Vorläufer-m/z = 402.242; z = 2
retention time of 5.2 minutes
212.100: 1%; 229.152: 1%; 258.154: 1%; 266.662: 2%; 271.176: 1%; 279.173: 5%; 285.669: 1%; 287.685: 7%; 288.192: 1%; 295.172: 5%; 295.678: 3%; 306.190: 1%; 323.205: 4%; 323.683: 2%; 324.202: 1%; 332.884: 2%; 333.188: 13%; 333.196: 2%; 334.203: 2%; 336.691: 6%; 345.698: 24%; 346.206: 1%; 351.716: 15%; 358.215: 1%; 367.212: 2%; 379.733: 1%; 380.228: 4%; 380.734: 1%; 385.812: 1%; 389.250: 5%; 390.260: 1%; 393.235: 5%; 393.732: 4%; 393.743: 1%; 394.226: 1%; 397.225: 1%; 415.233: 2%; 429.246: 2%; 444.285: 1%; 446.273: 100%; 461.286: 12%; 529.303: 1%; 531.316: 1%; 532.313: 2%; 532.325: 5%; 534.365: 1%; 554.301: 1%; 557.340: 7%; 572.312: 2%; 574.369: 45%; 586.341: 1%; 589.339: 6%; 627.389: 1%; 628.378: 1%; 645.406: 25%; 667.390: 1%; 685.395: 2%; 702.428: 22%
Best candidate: TGAKGTRL
Probability correct: 99%
Modified residues: none | Theoretical neutral mass: 802.4661 Da | Intensity explained: 71% | Precursor neutral mass: 802.469 Da | Residues whose order the peaks leave open: T6-R7
Peak assignments:
b3-H2O: 212.100
internal TR: 258.154
y2-NH3: 271.176
y5-NH3++: 279.173
y5++: 287.685
y6++: 323.205
b7++: 336.691
y7++: 351.716
b4: 358.215
y3: 389.250
precursor-H2O++: 393.235
precursor-NH3++: 393.732
b5-H2O: 397.225
b5: 415.233
y4-NH3: 429.246
y4: 446.273
y5-NH3: 557.340
y5: 574.369
y6-H2O: 627.389
y6-NH3: 628.378
y6: 645.406
y7-NH3: 685.395
y7: 702.428

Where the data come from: The sample originates from Mus musculus. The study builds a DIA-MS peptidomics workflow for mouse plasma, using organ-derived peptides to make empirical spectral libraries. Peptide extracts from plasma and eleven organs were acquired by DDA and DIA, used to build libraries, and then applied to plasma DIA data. Experimental condition: material: plasma; extract: endogenous peptide extract. Enzyme: none (no digestion step). Instrument = timsTOF HT.